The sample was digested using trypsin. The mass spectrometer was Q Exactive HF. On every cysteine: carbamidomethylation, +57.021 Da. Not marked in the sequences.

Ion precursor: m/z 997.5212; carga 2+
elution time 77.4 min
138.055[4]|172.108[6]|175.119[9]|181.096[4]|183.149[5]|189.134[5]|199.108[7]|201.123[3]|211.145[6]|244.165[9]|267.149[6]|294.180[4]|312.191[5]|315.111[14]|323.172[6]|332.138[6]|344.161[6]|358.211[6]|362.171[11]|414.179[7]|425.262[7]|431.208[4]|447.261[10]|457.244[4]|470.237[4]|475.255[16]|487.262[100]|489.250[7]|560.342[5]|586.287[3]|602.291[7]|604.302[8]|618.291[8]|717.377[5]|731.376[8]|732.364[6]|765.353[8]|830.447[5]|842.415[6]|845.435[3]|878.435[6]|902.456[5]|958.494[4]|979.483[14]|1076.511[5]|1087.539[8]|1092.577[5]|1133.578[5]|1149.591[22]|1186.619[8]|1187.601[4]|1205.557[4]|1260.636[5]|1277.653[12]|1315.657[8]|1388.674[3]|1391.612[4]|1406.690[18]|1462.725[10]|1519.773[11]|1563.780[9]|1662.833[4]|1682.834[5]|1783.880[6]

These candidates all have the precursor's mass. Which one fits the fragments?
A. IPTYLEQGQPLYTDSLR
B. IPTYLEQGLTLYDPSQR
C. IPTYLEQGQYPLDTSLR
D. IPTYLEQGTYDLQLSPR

The answer is B.

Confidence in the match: 90%
Interpreted peaks:
  175.119 y(1)
  181.096 internal-PT-18
  183.149 a(2)
  199.108 internal-PT
  211.145 b(2)
  294.180 b(3)-18
  312.191 b(3)
  344.161 internal-PTY-18
  362.171 internal-PTY
  447.261 a(4)
  457.244 b(4)-18
  470.237 y(4)-17
  475.255 b(4)
  487.262 y(4)
  602.291 y(5)
  717.377 b(6)
  765.353 y(6)
  845.435 b(7)
  878.435 y(7)
  902.456 b(8)
  979.483 y(8)
  1092.577 y(9)
  1149.591 y(10)
  1277.653 y(11)
  1388.674 y(12)-18
  1406.690 y(12)
  1519.773 y(13)
  1682.834 y(14)
  1783.880 y(15)